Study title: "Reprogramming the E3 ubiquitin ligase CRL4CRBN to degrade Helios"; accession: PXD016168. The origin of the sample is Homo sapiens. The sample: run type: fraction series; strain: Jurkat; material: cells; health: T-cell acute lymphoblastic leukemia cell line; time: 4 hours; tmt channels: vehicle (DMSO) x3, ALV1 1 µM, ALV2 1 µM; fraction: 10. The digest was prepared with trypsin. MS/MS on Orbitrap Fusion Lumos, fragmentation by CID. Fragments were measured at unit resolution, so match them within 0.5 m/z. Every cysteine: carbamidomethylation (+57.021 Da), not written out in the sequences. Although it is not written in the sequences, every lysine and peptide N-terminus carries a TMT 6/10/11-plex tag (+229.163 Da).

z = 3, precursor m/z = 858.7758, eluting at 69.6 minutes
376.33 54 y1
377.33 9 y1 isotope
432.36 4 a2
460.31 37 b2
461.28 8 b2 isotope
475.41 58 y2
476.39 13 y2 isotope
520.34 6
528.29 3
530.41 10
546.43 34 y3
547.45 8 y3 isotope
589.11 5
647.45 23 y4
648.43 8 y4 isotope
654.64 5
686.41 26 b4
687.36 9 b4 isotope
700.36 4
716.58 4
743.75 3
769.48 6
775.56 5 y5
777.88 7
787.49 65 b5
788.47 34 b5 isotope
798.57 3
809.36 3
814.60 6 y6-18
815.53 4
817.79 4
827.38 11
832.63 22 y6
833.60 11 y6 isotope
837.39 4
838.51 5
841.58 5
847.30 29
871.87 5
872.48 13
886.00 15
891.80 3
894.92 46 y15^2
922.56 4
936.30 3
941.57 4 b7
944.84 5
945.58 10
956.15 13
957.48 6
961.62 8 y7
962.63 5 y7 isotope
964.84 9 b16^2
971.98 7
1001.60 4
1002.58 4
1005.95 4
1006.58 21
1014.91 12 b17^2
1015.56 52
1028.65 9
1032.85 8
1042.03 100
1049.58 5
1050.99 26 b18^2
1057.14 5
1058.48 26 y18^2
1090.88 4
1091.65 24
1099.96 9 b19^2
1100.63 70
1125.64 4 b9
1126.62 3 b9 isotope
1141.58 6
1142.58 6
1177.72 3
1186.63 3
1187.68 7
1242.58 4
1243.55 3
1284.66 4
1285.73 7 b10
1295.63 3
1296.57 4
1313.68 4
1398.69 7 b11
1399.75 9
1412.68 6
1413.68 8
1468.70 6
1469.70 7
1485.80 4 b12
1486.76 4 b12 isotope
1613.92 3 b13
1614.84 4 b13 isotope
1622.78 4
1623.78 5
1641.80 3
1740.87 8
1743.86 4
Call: TEPETPGPSCLSQEGQTAVK, probability 99%
Chemical formula: C103[13C]8H182N26[15N]2O39S
Monoisotopic mass: 2573.3049 Da
Matched intensity: 49%
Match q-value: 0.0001
Taxon: Homo sapiens
Residues the ladder does not order: T1-E2, P3-E4, P6-G7, P8-S9